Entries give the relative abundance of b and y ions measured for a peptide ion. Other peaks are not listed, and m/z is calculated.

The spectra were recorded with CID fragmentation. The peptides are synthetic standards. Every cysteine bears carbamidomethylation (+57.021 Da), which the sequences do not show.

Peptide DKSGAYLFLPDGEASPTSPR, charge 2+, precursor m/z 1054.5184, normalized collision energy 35
{459.2198, 20} <b5>; {460.2514, 30} <y4>; {546.7899, 20} <b10(2+)>; {557.3042, 110} <y5>; {604.3033, 20} <b11(2+)>
{622.2831, 70} <b6>; {632.8140, 10} <b12(2+)>; {644.3362, 30} <y6>; {687.3384, 30} <y13(2+)>; {697.3353, 30} <b13(2+)>
{715.3734, 60} <y7>; {732.8539, 30} <b14(2+)>; {735.3672, 140} <b7>; {824.8963, 80} <b16(2+)>; {825.4121, 100} <y15(2+)>
{844.4159, 50} <y8>; {860.9307, 30} <y16(2+)>; {875.4202, 80} <b17(2+)>; {882.4356, 170} <b8>; {889.4414, 20} <y17(2+)>
{901.4374, 360} <y9>; {932.9574, 60} <y18(2+)>; {967.4625, 90} <b19(2+)>; {995.5197, 660} <b9>; {997.0049, 180} <y19(2+)>
{1016.4644, 120} <y10>; {1092.5724, 110} <b10>; {1113.5171, 1000} <y11>; {1207.5994, 210} <b11>; {1226.6012, 340} <y12>
{1264.6208, 20} <b12>; {1373.6696, 370} <y13>; {1393.6635, 50} <b13>; {1464.7006, 20} <b14>; {1486.7537, 140} <y14>
{1551.7325, 60} <b15>; {1649.8170, 80} <y15>; {1777.8755, 10} <y17>; {1864.9076, 40} <y18>; {1933.9178, 10} <b19>

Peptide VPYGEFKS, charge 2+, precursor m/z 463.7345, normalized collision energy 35
{197.1284, 44} <b2>; {360.1918, 22} <b3>; {365.6740, 66} <y6(2+)>; {381.2133, 209} <y3>; {411.2133, 66} <b7(2+)>
{414.2003, 1000} <y7(2+)>; {510.2558, 11} <y4>; {546.2559, 66} <b5>; {567.2773, 88} <y5>; {693.3243, 110} <b6>
{730.3406, 176} <y6>; {821.4192, 33} <b7>; {827.3934, 121} <y7>

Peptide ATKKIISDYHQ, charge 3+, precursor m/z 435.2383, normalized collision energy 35
{147.0764, 270} <y1>; {173.0921, 90} <b2>; {271.6867, 30} <b5(2+)>; {284.1353, 100} <y2>; {301.1870, 190} <b3>
{325.1324, 60} <y5(2+)>; {328.2287, 130} <b6(2+)>; {371.7447, 70} <b7(2+)>; {381.6745, 70} <y6(2+)>; {429.2820, 320} <b4>
{447.1987, 350} <y3>; {502.2640, 120} <y8(2+)>; {510.7899, 40} <b9(2+)>; {542.3661, 120} <b5>; {562.2256, 200} <y4>
{566.3115, 570} <y9(2+)>; {579.3193, 1000} <b10(2+)>; {616.8353, 150} <y10(2+)>; {649.2576, 500} <y5>; {655.4501, 50} <b6>
{742.4822, 20} <b7>; {762.3417, 70} <y6>; {857.5091, 40} <b8>; {875.4258, 20} <y7>; {1003.5208, 10} <y8>
{1020.5724, 20} <b9>

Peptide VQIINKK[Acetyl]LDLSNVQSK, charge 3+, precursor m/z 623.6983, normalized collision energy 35
{228.1343, 140} <b2>; {234.1448, 10} <y2>; {341.2183, 90} <b3>; {362.2034, 20} <y3>; {388.2191, 10} <y7(2+)>
{433.7766, 40} <b7(2+)>; {445.7325, 20} <y8(2+)>; {454.3024, 30} <b4>; {461.2718, 40} <y4>; {490.3186, 100} <b8(2+)>
{502.2746, 20} <y9(2+)>; {547.8320, 150} <b9(2+)>; {568.3453, 10} <b5>; {575.3148, 70} <y5>; {587.3273, 20} <y10(2+)>
{604.3741, 170} <b10(2+)>; {647.8901, 20} <b11(2+)>; {651.3748, 20} <y11(2+)>; {662.3468, 220} <y6>; {696.4403, 20} <b6>
{704.9116, 30} <b12(2+)>; {708.3963, 140} <y12(2+)>; {754.4457, 90} <b13(2+)>; {764.9383, 390} <y13(2+)>; {775.4308, 90} <y7>
{818.4750, 60} <b14(2+)>; {821.4803, 1000} <y14(2+)>; {861.9911, 20} <b15(2+)>; {866.5458, 40} <b7>; {885.5096, 20} <y15(2+)>
{890.4578, 160} <y8>; {979.6299, 30} <b8>; {1003.5419, 30} <y9>; {1094.6569, 20} <b9>